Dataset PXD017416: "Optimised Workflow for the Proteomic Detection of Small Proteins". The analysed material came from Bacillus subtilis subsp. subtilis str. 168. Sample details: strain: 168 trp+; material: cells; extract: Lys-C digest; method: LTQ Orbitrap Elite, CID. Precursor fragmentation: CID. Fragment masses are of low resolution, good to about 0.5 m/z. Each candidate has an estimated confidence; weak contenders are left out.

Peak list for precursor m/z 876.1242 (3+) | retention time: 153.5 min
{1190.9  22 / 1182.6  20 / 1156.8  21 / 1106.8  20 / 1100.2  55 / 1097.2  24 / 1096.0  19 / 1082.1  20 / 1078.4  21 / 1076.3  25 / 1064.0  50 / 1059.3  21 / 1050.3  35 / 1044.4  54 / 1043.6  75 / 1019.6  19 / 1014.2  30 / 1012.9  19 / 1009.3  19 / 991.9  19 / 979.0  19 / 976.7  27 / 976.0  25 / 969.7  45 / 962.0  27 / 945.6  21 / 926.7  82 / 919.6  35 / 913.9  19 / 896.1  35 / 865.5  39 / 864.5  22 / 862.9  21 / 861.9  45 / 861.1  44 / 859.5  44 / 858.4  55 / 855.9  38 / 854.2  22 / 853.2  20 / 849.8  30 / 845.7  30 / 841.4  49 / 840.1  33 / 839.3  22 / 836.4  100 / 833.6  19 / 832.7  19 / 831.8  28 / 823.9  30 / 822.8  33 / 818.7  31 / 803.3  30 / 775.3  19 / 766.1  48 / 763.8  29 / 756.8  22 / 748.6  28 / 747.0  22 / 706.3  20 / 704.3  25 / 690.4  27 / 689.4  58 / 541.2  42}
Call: (carb)-AAELIYAGIVGDTGRFLFPNTTEK (confidence 75%)
Neutral mass: 2625.351 Da
Assignments:
{1190.9  22 [?] / 1182.6  20 [?] / 1156.8  21 [y21++] / 1106.8  20 [?] / 1100.2  55 [y20++] / 1097.2  24 [?] / 1096.0  19 [?] / 1082.1  20 [?] / 1078.4  21 [?] / 1076.3  25 [?] / 1064.0  50 [?] / 1059.3  21 [?] / 1050.3  35 [?] / 1044.4  54 [?] / 1043.6  75 [y19++] / 1019.6  19 [?] / 1014.2  30 [?] / 1012.9  19 [?] / 1009.3  19 [?] / 991.9  19 [?] / 979.0  19 [?] / 976.7  27 [?] / 976.0  25 [?] / 969.7  45 [b18++] / 962.0  27 [y18++] / 945.6  21 [b9] / 926.7  82 [y17++] / 919.6  35 [?] / 913.9  19 [?] / 896.1  35 [b17++] / 865.5  39 [?] / 864.5  22 [?] / 862.9  21 [?] / 861.9  45 [?] / 861.1  44 [?] / 859.5  44 [?] / 858.4  55 [?] / 855.9  38 [?] / 854.2  22 [?] / 853.2  20 [?] / 849.8  30 [?] / 845.7  30 [?] / 841.4  49 [y15++] / 840.1  33 [?] / 839.3  22 [b16++] / 836.4  100 [y7] / 833.6  19 [?] / 832.7  19 [?] / 831.8  28 [?] / 823.9  30 [?] / 822.8  33 [?] / 818.7  31 [?] / 803.3  30 [?] / 775.3  19 [b7] / 766.1  48 [b15++] / 763.8  29 [?] / 756.8  22 [?] / 748.6  28 [?] / 747.0  22 [?] / 706.3  20 [?] / 704.3  25 [b6] / 690.4  27 [y6 M+1] / 689.4  58 [y6] / 541.2  42 [b5]}